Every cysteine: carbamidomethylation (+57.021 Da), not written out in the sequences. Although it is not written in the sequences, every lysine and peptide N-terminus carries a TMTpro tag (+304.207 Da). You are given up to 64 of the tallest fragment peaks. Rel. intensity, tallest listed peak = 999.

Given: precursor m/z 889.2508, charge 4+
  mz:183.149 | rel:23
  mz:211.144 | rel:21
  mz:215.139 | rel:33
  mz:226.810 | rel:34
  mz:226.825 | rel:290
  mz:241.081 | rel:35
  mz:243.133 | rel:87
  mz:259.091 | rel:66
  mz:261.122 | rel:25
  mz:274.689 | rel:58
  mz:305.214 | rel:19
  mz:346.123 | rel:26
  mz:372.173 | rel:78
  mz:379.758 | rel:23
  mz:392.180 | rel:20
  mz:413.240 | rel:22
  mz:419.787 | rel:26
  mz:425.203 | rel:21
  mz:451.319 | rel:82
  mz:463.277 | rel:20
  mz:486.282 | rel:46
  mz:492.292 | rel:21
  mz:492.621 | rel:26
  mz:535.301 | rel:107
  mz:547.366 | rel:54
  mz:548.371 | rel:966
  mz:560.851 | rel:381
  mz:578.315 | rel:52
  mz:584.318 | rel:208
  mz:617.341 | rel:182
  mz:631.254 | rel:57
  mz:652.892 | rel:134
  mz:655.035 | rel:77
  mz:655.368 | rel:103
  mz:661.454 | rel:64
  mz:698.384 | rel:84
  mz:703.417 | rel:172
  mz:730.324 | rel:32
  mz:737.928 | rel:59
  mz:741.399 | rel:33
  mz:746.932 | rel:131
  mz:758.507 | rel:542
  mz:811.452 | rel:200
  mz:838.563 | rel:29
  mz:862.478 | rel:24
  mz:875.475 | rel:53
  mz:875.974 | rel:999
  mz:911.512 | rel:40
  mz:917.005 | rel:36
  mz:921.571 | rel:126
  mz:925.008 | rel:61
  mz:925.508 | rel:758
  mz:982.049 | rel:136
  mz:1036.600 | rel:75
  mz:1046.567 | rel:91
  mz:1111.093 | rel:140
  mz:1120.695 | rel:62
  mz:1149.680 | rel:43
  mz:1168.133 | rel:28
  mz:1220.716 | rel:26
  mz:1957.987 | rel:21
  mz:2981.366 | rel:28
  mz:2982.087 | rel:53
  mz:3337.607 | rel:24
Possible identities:
* KTPGGAPSTSEEVLEELALDYPLPK 0.99
Chemical formula: C142[13C]21H264N30[15N]6O50 | Precursor error: -0.2 ppm | Backbone bonds with an ion: 19 of 24 | Observed mass: 3552.974 Da
Fragment assignments:
451.32 → y(1)
548.37 → y(2)
274.69 → y(2)(2+)
661.45 → y(3)
758.51 → y(4)
379.76 → y(4)(2+)
921.57 → y(5)
1036.60 → y(6)
1149.68 → y(7)
1220.72 → y(8)
838.56 → b(2)
419.79 → b(2)(2+)
1120.70 → b(6)
560.85 → b(6)(2+)
652.89 → b(8)(2+)
703.42 → b(9)(2+)
746.93 → b(10)(2+)
811.45 → b(11)(2+)
875.97 → b(12)(2+)
925.51 → b(13)(2+)
982.05 → b(14)(2+)
1046.57 → b(15)(2+)
1111.09 → b(16)(2+)
737.93 → b(10)-18(2+)
183.15 → internal PL-28
211.14 → internal PL
215.14 → internal LE-28
241.08 → internal EE-18
243.13 → internal LE
259.09 → internal EE
261.12 → internal YP
346.12 → internal SEE
372.17 → internal LEE
392.18 → internal LDY
413.24 → internal LALD
631.25 → internal PSTSEE
305.21 → tag ion

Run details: Enzymatic digestion was performed using trypsin. The measurements were made on Orbitrap Fusion Lumos.